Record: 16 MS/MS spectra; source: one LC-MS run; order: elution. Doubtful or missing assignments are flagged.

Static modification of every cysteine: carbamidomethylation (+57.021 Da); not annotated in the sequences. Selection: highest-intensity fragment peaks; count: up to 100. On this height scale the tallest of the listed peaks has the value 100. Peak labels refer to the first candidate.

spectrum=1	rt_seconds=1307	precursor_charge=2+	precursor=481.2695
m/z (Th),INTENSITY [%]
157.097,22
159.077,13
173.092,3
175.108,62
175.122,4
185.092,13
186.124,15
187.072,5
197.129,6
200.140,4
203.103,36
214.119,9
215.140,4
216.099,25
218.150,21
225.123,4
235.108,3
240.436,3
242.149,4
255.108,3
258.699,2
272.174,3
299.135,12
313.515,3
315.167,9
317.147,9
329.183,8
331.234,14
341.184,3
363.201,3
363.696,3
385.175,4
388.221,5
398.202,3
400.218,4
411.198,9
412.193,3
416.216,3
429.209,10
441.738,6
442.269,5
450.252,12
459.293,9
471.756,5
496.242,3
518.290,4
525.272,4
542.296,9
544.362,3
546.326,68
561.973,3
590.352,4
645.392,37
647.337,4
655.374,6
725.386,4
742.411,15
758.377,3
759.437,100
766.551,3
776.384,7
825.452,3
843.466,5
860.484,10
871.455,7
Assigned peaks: 218.150 y2 +AK, 331.234 y3 +I, 459.293 y4 +Q, 546.326 y5 +S, 645.392 y6 +V, 759.437 y7 +N, 860.484 y8 +T, 203.103 b2 +TT, 317.147 b3 +N, 416.216 b4 +V, 200.140 y2-H2O, 442.269 y4-NH3, 742.411 y7-NH3, 185.092 b2-H2O, 299.135 b3-H2O, 398.202 b4-H2O, 175.108 a2, 388.221 a4, 186.124 internal NV-CO, 214.119 internal NV, 216.099 internal TN, 242.149 internal QI, 315.167 internal TNV, 329.183 internal SQI, 400.218 internal SQIA, 429.209 internal NVSQ
First choice: TTNVSQIAK, almost certain
Calculated mass: 960.5240 Da

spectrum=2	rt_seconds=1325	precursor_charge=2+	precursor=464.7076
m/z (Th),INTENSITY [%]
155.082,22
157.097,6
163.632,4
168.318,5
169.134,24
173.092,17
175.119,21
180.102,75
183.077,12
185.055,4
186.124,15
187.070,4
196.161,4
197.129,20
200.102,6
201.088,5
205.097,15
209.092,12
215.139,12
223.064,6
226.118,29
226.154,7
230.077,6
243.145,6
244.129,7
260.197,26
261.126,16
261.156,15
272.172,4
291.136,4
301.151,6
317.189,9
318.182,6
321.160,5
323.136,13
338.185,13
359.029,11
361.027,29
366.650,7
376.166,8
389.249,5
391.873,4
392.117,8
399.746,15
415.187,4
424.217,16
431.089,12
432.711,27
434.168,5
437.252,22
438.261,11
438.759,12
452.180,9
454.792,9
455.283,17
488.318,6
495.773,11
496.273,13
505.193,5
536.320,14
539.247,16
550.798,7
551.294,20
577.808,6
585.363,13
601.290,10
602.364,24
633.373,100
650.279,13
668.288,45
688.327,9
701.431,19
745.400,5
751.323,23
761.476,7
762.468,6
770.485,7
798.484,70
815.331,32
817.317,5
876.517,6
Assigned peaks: 261.156 y2 +NK, 424.217 y3 +Y, 539.247 y4 +D, 668.288 y5 +E, 815.331 y6 +M(+15.99), 261.126 b2 +LM(+15.99), 505.193 b4 +ED, 243.145 y2-H2O, 244.129 y2-NH3, 650.279 y5-H2O, 751.323 y6-CH4SO, 197.129 b2-CH4SO, 432.711 parent-CH4SO++
First choice: LM(+15.99)EDYNK, highly likely
Calculated mass: 927.4008 Da
Probably mixed in: KPVNVLTR [z=2] - 175.119 y1, 226.154 b2, 389.249 y3, 488.318 y4, 602.364 y5, 701.431 y6, 798.484 y7

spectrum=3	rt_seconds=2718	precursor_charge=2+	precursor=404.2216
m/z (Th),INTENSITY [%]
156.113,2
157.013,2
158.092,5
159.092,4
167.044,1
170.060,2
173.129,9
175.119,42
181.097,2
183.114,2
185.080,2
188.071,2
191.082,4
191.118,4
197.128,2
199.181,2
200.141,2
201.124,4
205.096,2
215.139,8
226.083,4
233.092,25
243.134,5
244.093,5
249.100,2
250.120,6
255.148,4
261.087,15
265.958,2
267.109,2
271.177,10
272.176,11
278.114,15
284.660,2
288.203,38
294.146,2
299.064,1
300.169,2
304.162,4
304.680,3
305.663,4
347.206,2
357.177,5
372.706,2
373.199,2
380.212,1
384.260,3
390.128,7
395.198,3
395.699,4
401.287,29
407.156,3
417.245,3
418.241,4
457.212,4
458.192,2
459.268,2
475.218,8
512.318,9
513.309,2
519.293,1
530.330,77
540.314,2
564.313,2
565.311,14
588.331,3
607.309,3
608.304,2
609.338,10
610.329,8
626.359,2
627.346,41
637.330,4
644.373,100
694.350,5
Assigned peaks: 175.119 y1 +R, 347.206 y3 +TA, 418.241 y4 +A, 565.311 y5 +F, 694.350 y6 +E, 243.134 b2 +LE, 158.092 y1-NH3, 215.139 a2
First choice: LEFATAR, highly likely
Calculated mass: 806.4287 Da

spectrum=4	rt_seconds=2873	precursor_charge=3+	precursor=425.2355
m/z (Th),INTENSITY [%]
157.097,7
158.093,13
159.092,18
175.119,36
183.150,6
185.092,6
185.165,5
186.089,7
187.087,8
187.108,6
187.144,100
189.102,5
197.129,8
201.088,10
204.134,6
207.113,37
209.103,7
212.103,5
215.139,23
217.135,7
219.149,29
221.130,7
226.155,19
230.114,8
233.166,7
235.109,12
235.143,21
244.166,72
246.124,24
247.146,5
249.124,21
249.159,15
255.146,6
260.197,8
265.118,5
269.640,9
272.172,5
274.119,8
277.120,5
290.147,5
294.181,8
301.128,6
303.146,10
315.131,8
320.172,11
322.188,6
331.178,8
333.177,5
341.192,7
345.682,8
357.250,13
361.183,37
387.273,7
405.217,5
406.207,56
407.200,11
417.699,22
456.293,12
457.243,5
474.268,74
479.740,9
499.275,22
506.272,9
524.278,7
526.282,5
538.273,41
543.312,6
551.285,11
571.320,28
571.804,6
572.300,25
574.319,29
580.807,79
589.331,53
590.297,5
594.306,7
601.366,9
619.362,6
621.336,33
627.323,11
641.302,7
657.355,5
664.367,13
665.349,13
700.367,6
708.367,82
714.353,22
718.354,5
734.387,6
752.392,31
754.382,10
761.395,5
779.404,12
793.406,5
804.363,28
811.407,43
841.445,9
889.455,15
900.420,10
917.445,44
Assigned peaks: 244.166 y2 +PK, 357.250 y3 +L, 543.312 y5 +GE, 657.355 y6 +N, 841.445 y8 +PS, 499.275 y9++ +R, 580.807 y10++ +Y, 217.135 b3++ +LYR, 917.445 b8, 226.155 y2-H2O, 526.282 y5-NH3, 320.172 y6-H2O++, 571.804 y10-H2O++, 572.300 y10-NH3++, 714.353 b6-NH3, 900.420 b8-NH3, 249.159 a2, 889.455 a8, 341.192 internal RPS
First choice: LYRPSNGELPK, almost certain
Calculated mass: 1272.6826 Da
Probably mixed in: AASFLADR [z=2] - 175.119 y1, 230.114 b3, 290.147 y2, 361.183 y3, 474.268 y4, 621.336 y5, 708.367 y6, 779.404 y7

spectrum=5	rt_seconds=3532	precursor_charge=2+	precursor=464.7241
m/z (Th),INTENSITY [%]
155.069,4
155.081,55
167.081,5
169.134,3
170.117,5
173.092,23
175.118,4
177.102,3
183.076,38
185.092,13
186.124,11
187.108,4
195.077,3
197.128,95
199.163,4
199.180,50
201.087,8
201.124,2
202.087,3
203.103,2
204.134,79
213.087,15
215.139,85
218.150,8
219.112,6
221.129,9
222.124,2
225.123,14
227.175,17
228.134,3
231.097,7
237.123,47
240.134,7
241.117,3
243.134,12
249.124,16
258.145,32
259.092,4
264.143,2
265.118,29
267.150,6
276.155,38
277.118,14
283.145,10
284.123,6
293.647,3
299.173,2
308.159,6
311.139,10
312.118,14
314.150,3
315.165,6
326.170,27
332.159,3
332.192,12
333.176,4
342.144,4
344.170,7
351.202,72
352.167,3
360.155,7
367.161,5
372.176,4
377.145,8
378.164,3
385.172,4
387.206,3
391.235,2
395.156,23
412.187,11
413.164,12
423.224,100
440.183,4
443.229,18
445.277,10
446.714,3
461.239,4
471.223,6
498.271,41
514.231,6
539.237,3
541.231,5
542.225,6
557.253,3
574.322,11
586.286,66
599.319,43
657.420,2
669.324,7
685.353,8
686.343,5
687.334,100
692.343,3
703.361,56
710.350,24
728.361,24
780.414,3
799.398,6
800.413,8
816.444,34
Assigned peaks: 204.134 y2 +GK, 351.202 y3 +F, 498.271 y4 +F, 599.319 y5 +T, 728.361 y6 +E, 799.398 y7 +A, 201.087 b2 +EA, 186.124 y2-H2O, 187.108 y2-NH3, 710.350 y6-H2O, 183.076 b2-H2O, 312.118 b3-H2O, 413.164 b4-H2O, 173.092 a2, 352.167 internal FFG, 360.155 internal ETF-H2O, 378.164 internal ETF
First choice: EAETFFGK, almost certain
Calculated mass: 927.4338 Da
Probably mixed in: ILEELNAK [z=2] - 218.150 y2, 227.175 b2, 332.192 y3, 445.277 y4, 574.322 y5, 703.361 y6, 816.444 y7

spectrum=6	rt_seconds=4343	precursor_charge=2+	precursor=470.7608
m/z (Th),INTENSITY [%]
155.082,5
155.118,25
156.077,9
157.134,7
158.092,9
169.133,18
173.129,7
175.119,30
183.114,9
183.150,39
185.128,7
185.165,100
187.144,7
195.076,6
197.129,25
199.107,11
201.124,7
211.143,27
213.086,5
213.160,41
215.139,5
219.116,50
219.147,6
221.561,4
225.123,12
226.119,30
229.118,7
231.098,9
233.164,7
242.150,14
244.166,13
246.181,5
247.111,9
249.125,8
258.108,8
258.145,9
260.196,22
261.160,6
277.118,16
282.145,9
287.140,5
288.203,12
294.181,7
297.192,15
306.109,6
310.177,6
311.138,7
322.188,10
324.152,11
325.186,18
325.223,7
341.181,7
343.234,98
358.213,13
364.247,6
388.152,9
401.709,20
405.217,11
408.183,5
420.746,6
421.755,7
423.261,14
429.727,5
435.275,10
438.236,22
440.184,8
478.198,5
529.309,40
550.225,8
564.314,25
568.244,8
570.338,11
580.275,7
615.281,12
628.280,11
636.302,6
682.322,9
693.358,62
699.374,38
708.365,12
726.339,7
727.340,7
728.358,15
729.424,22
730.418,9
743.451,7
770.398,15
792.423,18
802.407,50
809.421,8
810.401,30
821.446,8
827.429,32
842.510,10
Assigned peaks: 260.196 y2 +IK, 423.261 y3 +Y, 570.338 y4 +F, 699.374 y5 +E, 827.429 y6 +Q, 242.150 b2 +IQ, 341.181 y5-H2O++, 809.421 y6-H2O, 810.401 y6-NH3, 405.217 y6-H2O++, 225.123 b2-NH3
First choice: IQEFYIK, highly likely
Calculated mass: 939.5066 Da
Probably mixed in: M(+15.99)VEEFIR [z=2] - 175.119 y1, 247.111 b2, 288.203 y2, 435.275 y3, 564.314 y4, 693.358 y5, 792.423 y6

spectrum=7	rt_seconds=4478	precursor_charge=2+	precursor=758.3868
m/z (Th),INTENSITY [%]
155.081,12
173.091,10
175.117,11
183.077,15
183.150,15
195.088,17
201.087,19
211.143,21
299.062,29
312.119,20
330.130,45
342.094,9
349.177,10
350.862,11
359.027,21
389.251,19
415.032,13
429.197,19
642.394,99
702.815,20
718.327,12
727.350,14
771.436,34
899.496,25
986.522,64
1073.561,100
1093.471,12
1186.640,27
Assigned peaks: 175.117 y1 +R, 389.251 y3 +LT, 642.394 y6 +PGV, 771.436 y7 +E, 899.496 y8 +Q, 986.522 y9 +S, 1073.561 y10 +S, 1186.640 y11 +L, 201.087 b2 +EA, 330.130 b3 +E, 183.077 b2-H2O, 312.119 b3-H2O, 173.091 a2, 155.081 internal PG
First choice: EAELSSQEPGVLTR, almost certain
Calculated mass: 1514.7577 Da

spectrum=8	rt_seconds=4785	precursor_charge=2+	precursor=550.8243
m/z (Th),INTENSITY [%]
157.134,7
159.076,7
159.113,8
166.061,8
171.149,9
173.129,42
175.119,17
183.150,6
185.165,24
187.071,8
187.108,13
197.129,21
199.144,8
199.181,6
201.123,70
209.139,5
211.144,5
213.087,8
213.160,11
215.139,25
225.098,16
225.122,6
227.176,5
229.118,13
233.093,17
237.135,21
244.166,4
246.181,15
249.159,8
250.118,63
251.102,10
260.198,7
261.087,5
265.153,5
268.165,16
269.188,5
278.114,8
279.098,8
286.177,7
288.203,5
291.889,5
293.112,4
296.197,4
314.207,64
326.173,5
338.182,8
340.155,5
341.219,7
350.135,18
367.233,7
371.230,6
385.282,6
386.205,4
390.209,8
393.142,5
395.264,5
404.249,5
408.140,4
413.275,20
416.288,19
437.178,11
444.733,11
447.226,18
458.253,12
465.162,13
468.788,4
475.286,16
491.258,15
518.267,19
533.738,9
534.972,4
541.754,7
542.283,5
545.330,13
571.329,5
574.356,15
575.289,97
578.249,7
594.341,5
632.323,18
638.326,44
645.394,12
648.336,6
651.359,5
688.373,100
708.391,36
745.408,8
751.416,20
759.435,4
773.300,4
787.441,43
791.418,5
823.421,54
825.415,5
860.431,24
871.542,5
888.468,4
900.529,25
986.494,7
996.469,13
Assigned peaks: 175.119 y1 +R, 390.209 y4 +GAS, 447.226 y5 +G, 518.267 y6 +A, 575.289 y7 +G, 688.373 y8 +L, 787.441 y9 +V, 900.529 y10 +L, 201.123 b2 +SI, 314.207 b3 +L, 413.275 b4 +V, 296.197 b3-H2O, 395.264 b4-H2O, 173.129 a2, 385.282 a4, 341.219 internal VLGA
First choice: SILVLGAGGASR, almost certain
Calculated mass: 1099.6350 Da

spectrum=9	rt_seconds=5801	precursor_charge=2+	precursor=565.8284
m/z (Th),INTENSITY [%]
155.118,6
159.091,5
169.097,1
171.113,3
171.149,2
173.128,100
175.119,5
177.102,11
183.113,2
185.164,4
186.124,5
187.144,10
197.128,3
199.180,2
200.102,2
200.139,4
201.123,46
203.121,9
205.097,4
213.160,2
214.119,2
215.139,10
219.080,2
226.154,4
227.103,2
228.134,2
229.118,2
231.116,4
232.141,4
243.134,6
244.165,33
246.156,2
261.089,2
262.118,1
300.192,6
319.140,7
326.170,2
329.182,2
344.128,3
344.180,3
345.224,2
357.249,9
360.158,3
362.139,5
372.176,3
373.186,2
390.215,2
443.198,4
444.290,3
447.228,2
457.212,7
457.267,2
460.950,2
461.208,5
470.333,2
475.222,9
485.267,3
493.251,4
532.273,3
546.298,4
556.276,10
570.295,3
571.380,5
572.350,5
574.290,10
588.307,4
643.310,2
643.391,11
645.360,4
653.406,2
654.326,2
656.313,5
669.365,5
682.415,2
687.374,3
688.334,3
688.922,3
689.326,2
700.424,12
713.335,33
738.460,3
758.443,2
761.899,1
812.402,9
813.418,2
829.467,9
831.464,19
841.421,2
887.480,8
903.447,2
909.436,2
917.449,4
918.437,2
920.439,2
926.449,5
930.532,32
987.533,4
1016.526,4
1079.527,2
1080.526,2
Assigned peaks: 244.165 y2 +PK, 357.249 y3 +I, 470.333 y4 +I, 571.380 y5 +T, 700.424 y6 +E, 831.464 y7 +M, 930.532 y8 +V, 201.123 b2 +TV, 300.192 b3 +V, 226.154 y2-H2O, 682.415 y6-H2O, 183.113 b2-H2O, 643.310 b6-H2O, 173.128 a2, 187.144 internal TI-CO, 197.128 internal TI-H2O, 203.121 internal VM-CO, 215.139 internal TI, 231.116 internal VM, 261.089 internal ME, 326.170 internal ETI-H2O, 344.128 internal MET-H2O, 344.180 internal ETI, 360.158 internal VME, 362.139 internal MET, 457.267 internal ETII, 461.208 internal VMET, 475.222 internal METI
First choice: TVVMETIIPK, almost certain
Calculated mass: 1129.6417 Da

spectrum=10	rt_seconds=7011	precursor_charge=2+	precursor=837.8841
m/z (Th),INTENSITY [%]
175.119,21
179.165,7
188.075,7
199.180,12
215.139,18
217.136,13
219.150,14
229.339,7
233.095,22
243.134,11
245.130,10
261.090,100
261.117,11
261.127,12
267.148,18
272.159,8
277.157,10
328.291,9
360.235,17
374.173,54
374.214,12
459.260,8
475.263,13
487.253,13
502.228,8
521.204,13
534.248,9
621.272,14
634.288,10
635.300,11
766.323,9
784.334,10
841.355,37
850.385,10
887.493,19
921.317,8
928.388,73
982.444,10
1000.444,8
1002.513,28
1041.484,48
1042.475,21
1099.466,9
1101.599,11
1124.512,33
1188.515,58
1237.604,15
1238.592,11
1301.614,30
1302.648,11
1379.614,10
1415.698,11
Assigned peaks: 534.248 y4, 621.272 y5 +S, 784.334 y6 +Y, 841.355 y7 +G, 928.388 y8 +S, 1041.484 y9 +L, 1188.515 y10 +M(+15.99), 1301.614 y11 +I, 261.090 b2 +ME, 374.173 b3 +L, 487.253 b4 +I, 634.288 b5 +M(+15.99), 766.323 y6-H2O, 1124.512 y10-CH4SO, 233.095 a2, 459.260 a4, 215.139 internal EL-CO, 243.134 internal EL, 261.127 internal IM(+15.99)
First choice: MELIM(+15.99)LSGYSEEEK, almost certain
Calculated mass: 1673.7528 Da

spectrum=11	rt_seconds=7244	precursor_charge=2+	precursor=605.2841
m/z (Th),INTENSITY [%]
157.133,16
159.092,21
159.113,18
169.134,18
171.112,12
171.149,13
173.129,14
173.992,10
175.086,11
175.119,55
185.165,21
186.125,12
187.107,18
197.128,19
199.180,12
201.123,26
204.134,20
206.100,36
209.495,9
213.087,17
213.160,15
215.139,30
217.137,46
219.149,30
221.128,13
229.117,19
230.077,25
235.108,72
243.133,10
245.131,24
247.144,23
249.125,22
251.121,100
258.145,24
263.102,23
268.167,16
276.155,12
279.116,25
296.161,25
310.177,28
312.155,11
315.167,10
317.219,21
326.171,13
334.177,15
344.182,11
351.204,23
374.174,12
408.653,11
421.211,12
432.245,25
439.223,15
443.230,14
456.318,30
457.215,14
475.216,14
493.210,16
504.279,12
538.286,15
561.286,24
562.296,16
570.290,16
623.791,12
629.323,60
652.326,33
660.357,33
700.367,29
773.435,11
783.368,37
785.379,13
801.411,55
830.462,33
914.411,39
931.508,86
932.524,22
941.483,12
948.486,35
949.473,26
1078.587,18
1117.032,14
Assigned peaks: 310.177 y2 +YK, 439.223 y3 +E, 538.286 y4 +V, 652.326 y5 +N, 783.368 y6 +M, 914.411 y7 +M, 296.161 b3 +(-17.03)-QAI, 421.211 y3-H2O, 268.167 a3
First choice: (-17.03)-QAIMMNVEYK, highly likely
Calculated mass: 1208.5570 Da
Probably mixed in: MFTGLVEDLGK [z=2] - 204.134 y2, 279.116 b2, 317.219 y3, 432.245 y4, 561.286 y5, 660.357 y6, 830.462 y8, 931.508 y9

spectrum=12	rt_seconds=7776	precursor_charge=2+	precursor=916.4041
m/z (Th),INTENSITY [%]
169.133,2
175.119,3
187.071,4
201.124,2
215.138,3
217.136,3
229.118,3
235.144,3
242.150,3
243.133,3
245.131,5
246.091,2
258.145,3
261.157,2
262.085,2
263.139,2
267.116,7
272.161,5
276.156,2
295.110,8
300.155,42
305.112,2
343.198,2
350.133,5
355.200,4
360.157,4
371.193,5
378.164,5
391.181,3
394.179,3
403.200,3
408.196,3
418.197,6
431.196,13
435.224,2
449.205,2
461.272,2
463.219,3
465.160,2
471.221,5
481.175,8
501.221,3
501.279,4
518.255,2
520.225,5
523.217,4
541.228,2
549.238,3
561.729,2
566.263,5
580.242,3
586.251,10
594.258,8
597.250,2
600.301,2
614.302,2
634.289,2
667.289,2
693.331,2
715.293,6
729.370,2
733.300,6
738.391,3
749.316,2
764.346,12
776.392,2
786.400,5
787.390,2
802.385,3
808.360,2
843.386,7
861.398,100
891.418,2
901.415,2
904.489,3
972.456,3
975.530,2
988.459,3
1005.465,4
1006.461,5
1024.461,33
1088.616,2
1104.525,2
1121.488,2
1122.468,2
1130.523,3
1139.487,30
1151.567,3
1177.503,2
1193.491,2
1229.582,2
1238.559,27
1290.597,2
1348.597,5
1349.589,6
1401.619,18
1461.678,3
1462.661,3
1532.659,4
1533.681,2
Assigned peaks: 276.156 y2 +EK, 391.181 y3 +D, 520.225 y4 +E, 667.289 y5 +F, 764.346 y6 +P, 861.398 y7 +P, 1024.461 y8 +Y, 1139.487 y9 +D, 1238.559 y10 +V, 1401.619 y11 +Y, 1532.659 y12 +M, 187.071 b2 +AD, 300.155 b3 +I, 431.196 b4 +M, 594.258 b5 +Y, 693.331 b6 +V, 808.360 b7 +D, 258.145 y2-H2O, 843.386 y7-H2O, 1121.488 y9-H2O, 1122.468 y9-NH3, 561.729 y9-NH3++, 272.161 a3, 403.200 a4, 566.263 a5, 201.124 internal DI-CO, 217.136 internal IM-CO, 229.118 internal DI, 235.144 internal YV-CO, 245.131 internal IM, 263.139 internal YV, 267.116 internal MY-CO, 295.110 internal MY, 360.157 internal DIM, 378.164 internal YVD, 394.179 internal MYV, 408.196 internal IMY, 471.221 internal PPFE, 541.228 internal YVDY, 586.251 internal PPFED, 715.293 internal PPFEDE
First choice: ADIMYVDYPPFEDEK, almost certain
Calculated mass: 1830.8022 Da
Probably mixed in: AGIEIDEVNDWESLNK [z=2] - 242.150 b3, 261.157 y2, 371.193 b4, 461.272 y4, 776.392 y6, 891.418 y7, 1005.465 y8, 1104.525 y9, 1348.597 y11, 1461.678 y12

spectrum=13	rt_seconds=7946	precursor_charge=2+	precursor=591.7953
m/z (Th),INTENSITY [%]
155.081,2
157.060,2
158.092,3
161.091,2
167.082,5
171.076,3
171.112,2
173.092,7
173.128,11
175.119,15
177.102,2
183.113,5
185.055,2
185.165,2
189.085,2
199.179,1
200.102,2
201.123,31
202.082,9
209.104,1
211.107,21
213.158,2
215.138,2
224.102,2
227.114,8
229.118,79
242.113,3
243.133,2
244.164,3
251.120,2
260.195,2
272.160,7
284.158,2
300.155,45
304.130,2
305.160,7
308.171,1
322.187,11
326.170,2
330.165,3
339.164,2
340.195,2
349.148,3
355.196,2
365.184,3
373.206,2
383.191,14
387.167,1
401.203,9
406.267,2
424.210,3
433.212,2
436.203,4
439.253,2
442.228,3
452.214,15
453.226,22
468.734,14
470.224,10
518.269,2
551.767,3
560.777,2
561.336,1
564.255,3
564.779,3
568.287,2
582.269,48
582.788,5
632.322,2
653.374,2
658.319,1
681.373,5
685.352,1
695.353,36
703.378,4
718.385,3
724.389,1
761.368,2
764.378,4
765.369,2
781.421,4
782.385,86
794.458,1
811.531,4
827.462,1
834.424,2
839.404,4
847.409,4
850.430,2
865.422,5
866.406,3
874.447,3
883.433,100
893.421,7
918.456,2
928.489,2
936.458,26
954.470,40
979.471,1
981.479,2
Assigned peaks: 175.119 y1 +R, 436.203 y4 +M(+15.99)GG, 954.470 y8, 229.118 b2 +VE, 158.092 y1-NH3, 936.458 y8-H2O, 468.734 y8-H2O++, 211.107 b2-H2O, 453.226 b4-H2O, 201.123 a2, 330.165 a3, 582.788 parent-H2O++
First choice: VEELYLM(+15.99)GGR, more likely than not

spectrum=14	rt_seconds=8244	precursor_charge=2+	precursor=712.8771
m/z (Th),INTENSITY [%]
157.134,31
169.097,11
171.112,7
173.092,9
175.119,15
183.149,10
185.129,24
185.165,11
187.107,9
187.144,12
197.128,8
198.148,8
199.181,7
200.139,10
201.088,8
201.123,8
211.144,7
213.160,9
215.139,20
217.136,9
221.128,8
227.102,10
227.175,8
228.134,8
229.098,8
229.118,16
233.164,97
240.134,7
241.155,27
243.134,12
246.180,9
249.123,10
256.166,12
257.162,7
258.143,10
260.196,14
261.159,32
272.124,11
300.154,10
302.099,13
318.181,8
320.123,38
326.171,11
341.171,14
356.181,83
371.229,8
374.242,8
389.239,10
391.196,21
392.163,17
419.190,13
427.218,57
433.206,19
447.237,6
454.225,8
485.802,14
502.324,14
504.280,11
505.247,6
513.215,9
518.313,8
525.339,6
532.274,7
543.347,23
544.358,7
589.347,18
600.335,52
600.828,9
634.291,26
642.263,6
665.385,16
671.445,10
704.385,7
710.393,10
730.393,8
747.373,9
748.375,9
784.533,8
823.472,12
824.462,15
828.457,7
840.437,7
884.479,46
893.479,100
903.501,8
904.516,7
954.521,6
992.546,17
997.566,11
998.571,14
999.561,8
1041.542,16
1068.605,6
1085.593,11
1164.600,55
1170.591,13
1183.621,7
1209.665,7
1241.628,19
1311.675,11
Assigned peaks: 260.196 y2 +LK, 389.239 y3 +E, 502.324 y4 +I, 665.385 y5 +Y, 893.479 y7 +PM, 447.237 y7++, 992.546 y8 +V, 1164.600 y10 +GD, 1311.675 y11 +F, 261.159 b2 +LF, 318.181 b3 +G, 433.206 b4 +D, 532.274 b5 +V, 371.229 y3-H2O, 233.164 a2, 504.280 a5, 272.124 internal GDV, 320.123 internal FGD, 392.163 internal PMY, 419.190 internal FGDV, 505.247 internal PMYI, 634.291 internal PMYIE, 747.373 internal PMYIEL
First choice: LFGDVPMYIELK, almost certain
Calculated mass: 1423.7421 Da

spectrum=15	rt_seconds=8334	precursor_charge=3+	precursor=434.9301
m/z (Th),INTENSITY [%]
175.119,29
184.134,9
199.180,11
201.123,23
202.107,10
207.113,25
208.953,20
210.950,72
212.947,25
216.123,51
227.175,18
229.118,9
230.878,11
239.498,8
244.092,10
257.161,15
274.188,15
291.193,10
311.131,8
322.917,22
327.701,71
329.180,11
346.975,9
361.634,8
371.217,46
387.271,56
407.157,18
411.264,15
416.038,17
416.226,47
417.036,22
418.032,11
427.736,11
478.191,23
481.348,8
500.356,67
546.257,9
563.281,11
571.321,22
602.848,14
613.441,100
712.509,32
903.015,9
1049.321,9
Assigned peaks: 175.119 y1 +R, 274.188 y2 +V, 387.271 y3 +I, 500.356 y4 +L, 613.441 y5 +L, 712.509 y6 +V, 478.191 b5, 257.161 y2-NH3, 207.113 a2, 244.092 internal GAD, 407.157 internal YGAD
First choice: AYGADIVLLIVR, almost certain
Calculated mass: 1301.7707 Da

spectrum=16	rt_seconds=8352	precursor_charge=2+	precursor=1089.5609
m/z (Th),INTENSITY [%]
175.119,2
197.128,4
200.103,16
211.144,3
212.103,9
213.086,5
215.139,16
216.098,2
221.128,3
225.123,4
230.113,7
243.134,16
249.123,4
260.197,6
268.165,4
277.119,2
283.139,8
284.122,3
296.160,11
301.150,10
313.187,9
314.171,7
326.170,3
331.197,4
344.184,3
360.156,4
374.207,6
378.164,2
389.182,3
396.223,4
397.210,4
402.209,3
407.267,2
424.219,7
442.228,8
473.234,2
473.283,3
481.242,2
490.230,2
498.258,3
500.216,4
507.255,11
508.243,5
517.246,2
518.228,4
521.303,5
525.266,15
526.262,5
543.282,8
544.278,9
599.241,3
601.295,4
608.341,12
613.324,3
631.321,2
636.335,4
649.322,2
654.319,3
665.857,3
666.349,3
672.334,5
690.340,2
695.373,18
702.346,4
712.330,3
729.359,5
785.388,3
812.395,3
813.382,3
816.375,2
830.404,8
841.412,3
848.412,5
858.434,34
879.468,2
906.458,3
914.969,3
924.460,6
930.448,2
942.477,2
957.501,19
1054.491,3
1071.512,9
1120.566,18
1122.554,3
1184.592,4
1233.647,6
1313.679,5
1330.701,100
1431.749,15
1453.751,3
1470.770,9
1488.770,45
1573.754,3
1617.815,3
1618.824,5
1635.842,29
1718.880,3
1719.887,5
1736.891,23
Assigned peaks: 260.197 y2 +IK, 407.267 y3 +F, 521.303 y4 +N, 608.341 y5 +S, 695.373 y6 +S, 858.434 y7 +Y, 957.501 y8 +V, 1120.566 y9 +Y, 1233.647 y10 +L, 1330.701 y11 +P, 665.857 y11++, 1431.749 y12 +T, 1488.770 y13 +G, 1635.842 y14 +F, 1736.891 y15 +T, 243.134 b2 +EL, 314.171 b3 +A, 442.228 b4 +Q, 543.282 b5 +T, 690.340 b6 +F, 848.412 b8 +GT, 841.412 y7-NH3, 1313.679 y11-NH3, 1470.770 y13-H2O, 1617.815 y14-H2O, 1618.824 y14-NH3, 1718.880 y15-H2O, 924.460 y16-NH3++, 225.123 b2-H2O, 296.160 b3-H2O, 424.219 b4-H2O, 525.266 b5-H2O, 672.334 b6-H2O, 729.359 b7-H2O, 830.404 b8-H2O, 215.139 a2, 200.103 internal AQ, 211.144 internal PL, 212.103 internal QT-H2O, 221.128 internal TF-CO, 230.113 internal QT, 249.123 internal TF, 283.139 internal AQT-H2O, 301.150 internal AQT, 313.187 internal LAQ, 374.207 internal PLY, 636.335 internal PLYVY, 1719.887 y15-H2O 13C
First choice: ELAQTFGTPLYVYSSNFIK, almost certain
Calculated mass: 2177.1045 Da

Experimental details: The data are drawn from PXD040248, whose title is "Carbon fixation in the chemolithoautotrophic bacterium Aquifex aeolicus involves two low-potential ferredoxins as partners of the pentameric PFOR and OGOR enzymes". Sample species: Aquifex aeolicus. Recorded for this sample: strain: VF5; material: cells; medium: SME mineral medium with thiosulfate under H2/CO2; time: late exponential phase; extract: total protein extract (5% SDS), S-Trap digestion. The digesting enzyme was trypsin. The spectra come from Q Exactive, and fragmentation was by HCD.